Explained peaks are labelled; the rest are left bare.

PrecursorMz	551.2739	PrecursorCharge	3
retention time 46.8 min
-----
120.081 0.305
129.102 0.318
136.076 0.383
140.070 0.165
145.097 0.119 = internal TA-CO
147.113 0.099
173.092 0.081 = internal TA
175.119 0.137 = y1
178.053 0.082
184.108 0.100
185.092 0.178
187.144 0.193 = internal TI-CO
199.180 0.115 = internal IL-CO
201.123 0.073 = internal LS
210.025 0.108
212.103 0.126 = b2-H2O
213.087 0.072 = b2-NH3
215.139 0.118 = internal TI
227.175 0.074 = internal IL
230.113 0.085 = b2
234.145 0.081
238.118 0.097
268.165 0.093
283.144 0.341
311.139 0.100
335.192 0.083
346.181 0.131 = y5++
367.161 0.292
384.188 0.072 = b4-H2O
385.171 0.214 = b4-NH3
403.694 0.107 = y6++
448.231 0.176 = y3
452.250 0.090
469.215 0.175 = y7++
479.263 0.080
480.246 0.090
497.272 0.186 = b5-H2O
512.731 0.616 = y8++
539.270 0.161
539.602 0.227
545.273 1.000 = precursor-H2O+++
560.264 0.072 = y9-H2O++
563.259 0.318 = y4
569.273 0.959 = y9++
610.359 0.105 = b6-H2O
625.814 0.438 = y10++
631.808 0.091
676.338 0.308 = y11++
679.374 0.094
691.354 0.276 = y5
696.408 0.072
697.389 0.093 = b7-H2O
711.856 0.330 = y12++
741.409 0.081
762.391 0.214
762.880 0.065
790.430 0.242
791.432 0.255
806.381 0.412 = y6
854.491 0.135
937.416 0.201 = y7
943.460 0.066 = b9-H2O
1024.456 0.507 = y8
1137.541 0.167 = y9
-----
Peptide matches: {"QTATILSMDKDC[Carbamidomethyl]LR": "confident, 99%"}
Modifications: carbamidomethylation on C12; Elemental formula: C67H118N20O24S2; Monoisotopic mass: 1650.8069 Da; Error: -4.3 ppm; Bonds covered: 11 of 13; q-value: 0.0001; Source protein: GTP-binding protein 1 (GTPBP1, O00178); Observed mass: 1650.800 Da; Order not fixed by the main ion series: Q1-T2, C12-L13

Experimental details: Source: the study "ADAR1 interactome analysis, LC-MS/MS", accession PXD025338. Origin (species): Homo sapiens. Recorded for this sample: strain: HEK-293T; material: cells. Digestion: trypsin. Spectra were recorded on Q Exactive using HCD fragmentation.